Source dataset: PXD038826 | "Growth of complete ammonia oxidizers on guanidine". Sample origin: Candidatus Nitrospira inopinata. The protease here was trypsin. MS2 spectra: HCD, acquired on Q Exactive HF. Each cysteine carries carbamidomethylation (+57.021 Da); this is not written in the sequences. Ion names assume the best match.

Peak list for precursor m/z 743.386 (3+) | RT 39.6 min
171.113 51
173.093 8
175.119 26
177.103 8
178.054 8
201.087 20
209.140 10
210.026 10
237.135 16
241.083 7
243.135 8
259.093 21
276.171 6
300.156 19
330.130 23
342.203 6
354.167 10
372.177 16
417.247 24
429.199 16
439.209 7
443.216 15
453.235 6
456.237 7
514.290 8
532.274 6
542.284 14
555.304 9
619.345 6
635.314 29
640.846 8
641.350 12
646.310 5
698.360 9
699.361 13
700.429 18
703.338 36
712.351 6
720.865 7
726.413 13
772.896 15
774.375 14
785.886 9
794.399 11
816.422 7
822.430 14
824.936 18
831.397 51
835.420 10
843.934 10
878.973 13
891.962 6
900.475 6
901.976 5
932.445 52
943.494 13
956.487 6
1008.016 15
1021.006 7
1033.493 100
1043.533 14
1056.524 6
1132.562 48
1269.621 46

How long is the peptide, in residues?
20 residues in total.

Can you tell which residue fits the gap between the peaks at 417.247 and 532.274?
The spacing of 115.027 matches aspartate (D), whose residue mass is 115.027.

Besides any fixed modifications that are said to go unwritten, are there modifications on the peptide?
Yes, the following: carbamylation on K8.

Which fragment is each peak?
- 1033.493: y10
- 932.445: y9
- 171.113: b2
- 831.397: y8
- 1132.562: y11
- 1269.621: y12
- 703.338: y6
- 635.314: y12++
- 175.119: y1
- 417.247: y3
- 330.130: AEE internal
- 259.093: EE internal
- 201.087: AE internal
- 300.156: b3
- 372.177: EEL internal
- 237.135: HV internal
- 429.199: b4
- 443.216: AEEL internal
- 774.375: y7
- 542.284: b5
- 641.350: b6
- 794.399: y14++
- 354.167: EEL-H2O internal
- 209.140: HV-CO internal
- 843.934: y15++
- 835.420: y15-NH3++
- 555.304: VFK(carb)H internal
- 785.886: y14-NH3++
- 173.093: AE-CO internal
- 243.135: EL internal
- 514.290: a5
- 241.083: EE-H2O internal
- 720.865: y13++
- 1021.006: y18-NH3++
- 456.237: FK(carb)H internal
- 900.475: y16++
- 1056.524: y19-NH3++
- 532.274: y4
- 712.351: y13-NH3++
- 891.962: y16-NH3++
- 956.487: y17-NH3++
- 342.203: ELV internal
- 646.310: y5

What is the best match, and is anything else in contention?
VAEELVFK(carb)HVTTGAGNDLER, probability 90%

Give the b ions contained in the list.
b2, b3, b4, b5 and b6.

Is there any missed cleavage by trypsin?
Zero.